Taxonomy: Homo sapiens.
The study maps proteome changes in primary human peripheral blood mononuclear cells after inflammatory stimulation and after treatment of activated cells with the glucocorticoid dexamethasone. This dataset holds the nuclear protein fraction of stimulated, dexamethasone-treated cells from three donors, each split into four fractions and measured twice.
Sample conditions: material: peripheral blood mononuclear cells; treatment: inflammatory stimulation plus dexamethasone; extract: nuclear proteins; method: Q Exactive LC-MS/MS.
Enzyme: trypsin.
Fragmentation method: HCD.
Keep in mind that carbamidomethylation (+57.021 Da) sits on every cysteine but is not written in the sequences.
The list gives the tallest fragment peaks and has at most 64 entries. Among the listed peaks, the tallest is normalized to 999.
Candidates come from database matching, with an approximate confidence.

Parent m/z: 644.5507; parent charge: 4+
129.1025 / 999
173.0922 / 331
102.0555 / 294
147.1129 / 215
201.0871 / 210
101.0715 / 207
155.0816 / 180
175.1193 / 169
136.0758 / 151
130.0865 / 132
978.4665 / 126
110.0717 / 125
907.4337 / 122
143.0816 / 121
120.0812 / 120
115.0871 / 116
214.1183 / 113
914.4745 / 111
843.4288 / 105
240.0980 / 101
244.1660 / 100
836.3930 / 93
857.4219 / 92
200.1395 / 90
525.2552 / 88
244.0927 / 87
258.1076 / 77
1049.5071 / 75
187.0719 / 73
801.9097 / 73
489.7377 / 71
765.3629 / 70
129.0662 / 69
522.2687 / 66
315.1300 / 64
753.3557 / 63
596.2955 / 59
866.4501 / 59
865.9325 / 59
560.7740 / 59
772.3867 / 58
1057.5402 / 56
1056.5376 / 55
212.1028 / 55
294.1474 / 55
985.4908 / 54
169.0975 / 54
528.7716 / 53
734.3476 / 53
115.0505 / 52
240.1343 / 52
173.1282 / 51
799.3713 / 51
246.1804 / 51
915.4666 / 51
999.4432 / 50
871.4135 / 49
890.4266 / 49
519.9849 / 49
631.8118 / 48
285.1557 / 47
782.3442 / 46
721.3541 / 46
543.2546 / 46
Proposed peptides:
- AEQQQREEAGGEAAAAAAAERGEM[+15.9949]K (confident, 99%)
Modified residues: oxidation on M24
Error: +0.3 ppm
Share of listed intensity explained: 66%
Bond coverage: 14 of 24
Species: Homo sapiens
Measured neutral mass: 2574.174 Da
Peak labels: imm. Q at 101.0715; imm. E at 102.0555; y1-H2O at 129.1025; y1-NH3 at 130.0865; y1 at 147.1129; a2 at 173.0922; b2 at 201.0871; y3++ at 212.1028; internal AAA at 214.1183; internal EAG-H2O at 240.0980; internal GGE at 244.0927; internal EAG at 258.1076; internal AAAA at 285.1557; y2 at 294.1474; internal EAGG at 315.1300; y9++ at 489.7377; y10++ at 525.2552; y11-CH4SO++ at 528.7716; internal QREE at 543.2546; y11++ at 560.7740; y12++ at 596.2955; y13++ at 631.8118; y16-CH4SO++ at 721.3541; y16++ at 753.3557; y6 at 765.3629; b16++ at 799.3713; y7 at 836.3930; y8-CH4SO at 843.4288; y8 at 907.4337; y9-CH4SO at 914.4745; y9 at 978.4665; b8 at 999.4432; y10 at 1049.5071; y11-CH4SO at 1056.5376; y11-CH4SO iso1 at 1057.5402